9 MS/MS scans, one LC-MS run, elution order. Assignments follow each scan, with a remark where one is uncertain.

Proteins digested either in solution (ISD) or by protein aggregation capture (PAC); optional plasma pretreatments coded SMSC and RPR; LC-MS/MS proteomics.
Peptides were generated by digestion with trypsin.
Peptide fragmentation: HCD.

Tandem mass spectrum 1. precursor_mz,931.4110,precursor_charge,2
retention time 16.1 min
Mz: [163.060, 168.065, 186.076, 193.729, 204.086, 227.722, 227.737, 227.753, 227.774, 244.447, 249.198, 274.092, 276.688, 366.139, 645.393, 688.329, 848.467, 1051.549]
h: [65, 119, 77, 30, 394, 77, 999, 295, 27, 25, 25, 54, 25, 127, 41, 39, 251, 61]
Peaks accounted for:
m/z 688.329: b6
Leading candidate: GERPFTC(+57.02)MEC(+57.02)GKSFR
Conf.: low, 50%
Not ruled out: anything else, low, 50%

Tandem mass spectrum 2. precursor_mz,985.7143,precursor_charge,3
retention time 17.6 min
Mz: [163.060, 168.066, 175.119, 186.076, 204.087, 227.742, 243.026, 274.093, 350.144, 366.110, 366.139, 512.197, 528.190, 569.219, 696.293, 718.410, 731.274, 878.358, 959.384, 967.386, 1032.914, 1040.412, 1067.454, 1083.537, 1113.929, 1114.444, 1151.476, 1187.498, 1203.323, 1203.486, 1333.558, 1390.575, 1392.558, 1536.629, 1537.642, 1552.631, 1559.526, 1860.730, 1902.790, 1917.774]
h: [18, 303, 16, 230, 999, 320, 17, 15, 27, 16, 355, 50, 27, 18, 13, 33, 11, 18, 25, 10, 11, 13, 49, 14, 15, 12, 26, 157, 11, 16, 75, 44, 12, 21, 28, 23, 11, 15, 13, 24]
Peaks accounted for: -
Leading candidate: unidentified

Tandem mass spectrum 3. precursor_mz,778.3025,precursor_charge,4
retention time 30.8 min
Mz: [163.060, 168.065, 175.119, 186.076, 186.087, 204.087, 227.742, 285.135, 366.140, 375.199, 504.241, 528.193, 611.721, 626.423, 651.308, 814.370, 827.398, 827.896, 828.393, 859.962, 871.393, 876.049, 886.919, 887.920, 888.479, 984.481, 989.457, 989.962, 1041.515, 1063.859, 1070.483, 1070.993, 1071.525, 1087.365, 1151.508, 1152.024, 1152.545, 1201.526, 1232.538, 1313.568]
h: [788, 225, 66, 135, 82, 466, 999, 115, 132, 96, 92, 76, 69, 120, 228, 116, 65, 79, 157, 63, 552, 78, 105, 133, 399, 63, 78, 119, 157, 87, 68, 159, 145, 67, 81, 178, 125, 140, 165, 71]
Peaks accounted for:
m/z 175.119: y1
m/z 375.199: y3
m/z 504.241: y4
m/z 651.308: y5
m/z 814.370: y6
m/z 871.393: y7
m/z 984.481: y8
m/z 1063.859: b21^2
m/z 1087.365: b11
m/z 1201.526: y10
Leading candidate: GGSGHC(+57.02)DC(+57.02)QAGYGGEAC(+57.02)GQC(+57.02)GLGYFEAER
Conf.: high, 90%
Not ruled out: nothing close
Residues whose order the peaks leave open: G1-G11, Y12-Q19, C20-G21, A27-E28

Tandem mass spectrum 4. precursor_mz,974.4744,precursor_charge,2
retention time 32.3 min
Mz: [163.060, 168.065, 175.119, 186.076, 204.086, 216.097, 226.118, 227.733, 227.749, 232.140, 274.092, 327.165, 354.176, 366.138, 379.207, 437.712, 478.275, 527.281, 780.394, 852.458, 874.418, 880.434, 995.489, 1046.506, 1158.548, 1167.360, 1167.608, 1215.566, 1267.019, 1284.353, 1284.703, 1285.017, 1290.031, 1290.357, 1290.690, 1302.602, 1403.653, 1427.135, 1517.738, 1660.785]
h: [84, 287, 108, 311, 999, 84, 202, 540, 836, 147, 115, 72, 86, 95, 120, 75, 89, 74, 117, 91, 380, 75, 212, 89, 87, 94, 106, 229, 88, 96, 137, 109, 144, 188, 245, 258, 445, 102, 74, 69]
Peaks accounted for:
m/z 175.119: y1
m/z 880.434: y7
m/z 1302.602: b12
m/z 1403.653: b13
Leading candidate: VAHGDPIQYSSFTLPC(+57.02)R
Conf.: moderate, 65%
Not ruled out: anything else, very low, 35%

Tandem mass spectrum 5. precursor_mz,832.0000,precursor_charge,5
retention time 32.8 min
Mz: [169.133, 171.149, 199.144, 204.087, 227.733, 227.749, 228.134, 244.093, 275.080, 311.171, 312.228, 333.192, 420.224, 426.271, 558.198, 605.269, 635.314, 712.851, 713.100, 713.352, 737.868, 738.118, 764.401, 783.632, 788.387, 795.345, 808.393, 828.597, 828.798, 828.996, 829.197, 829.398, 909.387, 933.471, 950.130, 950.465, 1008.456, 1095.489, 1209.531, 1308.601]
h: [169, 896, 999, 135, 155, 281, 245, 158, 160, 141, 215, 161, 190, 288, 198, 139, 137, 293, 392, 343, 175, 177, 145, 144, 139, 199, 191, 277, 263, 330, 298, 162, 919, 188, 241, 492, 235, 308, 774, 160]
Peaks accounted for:
m/z 171.149: a2
m/z 199.144: b2
m/z 228.134: int(LN)
m/z 244.093: int(NE)
m/z 275.080: int(C(+57.02)N)
m/z 311.171: int(NPV)
m/z 312.228: b3
m/z 333.192: y2
m/z 420.224: y3
m/z 426.271: b4
m/z 558.198: int(PGC(+57.02)NE)
m/z 605.269: y10^2
m/z 635.314: y5
m/z 764.401: b22^3
m/z 795.345: y6
m/z 828.597: precursor-NH3^5
m/z 828.798: precursor-NH3^5 iso1
m/z 828.996: precursor-NH3^5 iso2
m/z 829.197: precursor-NH3^5 iso3
m/z 909.387: y7
m/z 950.130: b27^3
m/z 950.465: b27^3 iso1
m/z 1008.456: y8
m/z 1095.489: y9
m/z 1209.531: y10
m/z 1308.601: y11
Leading candidate: VVLNPVNAGQPLHASSHQLVDNPGC(+57.02)NEVNSVNC(+57.02)NTSWK
Conf.: high, 90%
Not ruled out: nothing close
Residues whose order the peaks leave open: P5-N22, P23-E27, N34-T35, W37-K38

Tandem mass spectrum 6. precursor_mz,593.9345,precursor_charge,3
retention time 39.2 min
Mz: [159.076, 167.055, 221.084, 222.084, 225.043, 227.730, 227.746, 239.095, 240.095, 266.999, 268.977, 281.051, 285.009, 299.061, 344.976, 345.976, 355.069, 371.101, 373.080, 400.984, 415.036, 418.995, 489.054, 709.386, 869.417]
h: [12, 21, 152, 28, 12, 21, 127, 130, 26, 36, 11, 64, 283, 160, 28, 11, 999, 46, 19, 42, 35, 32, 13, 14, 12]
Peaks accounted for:
m/z 159.076: a2
m/z 709.386: y6
m/z 869.417: y7
Leading candidate: DAGYEFDIC(+57.02)FTSVQK
Conf.: low, 60%
Not ruled out: anything else, low, 40%

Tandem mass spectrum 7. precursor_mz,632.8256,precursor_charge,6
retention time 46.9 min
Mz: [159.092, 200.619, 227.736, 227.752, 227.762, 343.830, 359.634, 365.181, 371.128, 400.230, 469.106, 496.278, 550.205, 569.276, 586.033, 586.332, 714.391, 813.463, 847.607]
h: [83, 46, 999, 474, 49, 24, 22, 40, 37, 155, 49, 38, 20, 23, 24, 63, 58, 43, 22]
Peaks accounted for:
m/z 159.092: imm W
m/z 200.619: y4^2
m/z 400.230: y4
m/z 496.278: b5-H2O
m/z 586.332: y6
m/z 714.391: y7
m/z 813.463: y8
Leading candidate: EALSIIGDINTTTVSTPMPPPVDDSWLQVQSVPAGR
Conf.: low, 60%
Not ruled out: anything else, low, 40%

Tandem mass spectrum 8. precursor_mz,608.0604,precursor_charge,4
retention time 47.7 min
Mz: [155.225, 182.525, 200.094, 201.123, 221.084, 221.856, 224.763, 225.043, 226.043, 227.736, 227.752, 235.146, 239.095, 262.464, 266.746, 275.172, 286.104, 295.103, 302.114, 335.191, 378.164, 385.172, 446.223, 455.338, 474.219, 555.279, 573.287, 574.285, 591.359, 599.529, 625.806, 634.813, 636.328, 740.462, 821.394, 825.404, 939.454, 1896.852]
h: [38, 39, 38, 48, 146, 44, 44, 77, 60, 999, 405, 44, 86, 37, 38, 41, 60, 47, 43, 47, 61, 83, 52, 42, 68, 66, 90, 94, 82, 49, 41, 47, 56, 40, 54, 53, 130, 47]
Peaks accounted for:
m/z 286.104: b3-H2O
m/z 335.191: y3
m/z 378.164: int(VYD)
m/z 385.172: b4-H2O
m/z 446.223: y4-NH3
m/z 474.219: b5
m/z 555.279: b6-H2O
m/z 573.287: b6
m/z 574.285: y5-NH3
m/z 625.806: y11-NH3^2
m/z 821.394: y14-NH3^2
m/z 825.404: y7
m/z 939.454: y8
Leading candidate: DSTVAVVVYDITNLNSFQQTSK
Conf.: low, 60%
Not ruled out: anything else, low, 40%

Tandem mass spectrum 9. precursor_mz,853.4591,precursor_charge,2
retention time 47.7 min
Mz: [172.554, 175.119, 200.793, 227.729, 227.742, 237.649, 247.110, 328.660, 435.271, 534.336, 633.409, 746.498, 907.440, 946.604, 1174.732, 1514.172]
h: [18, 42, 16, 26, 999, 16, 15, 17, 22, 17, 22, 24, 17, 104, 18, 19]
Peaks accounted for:
m/z 175.119: y1
m/z 435.271: y3
m/z 534.336: y4
m/z 633.409: y5
m/z 746.498: y6
m/z 946.604: y8
Leading candidate: DAGSSDNITVIVVFLR
Conf.: high, 90%
Not ruled out: nothing close
Residues whose order the peaks leave open: D1-I8, T9-V10, F14-L15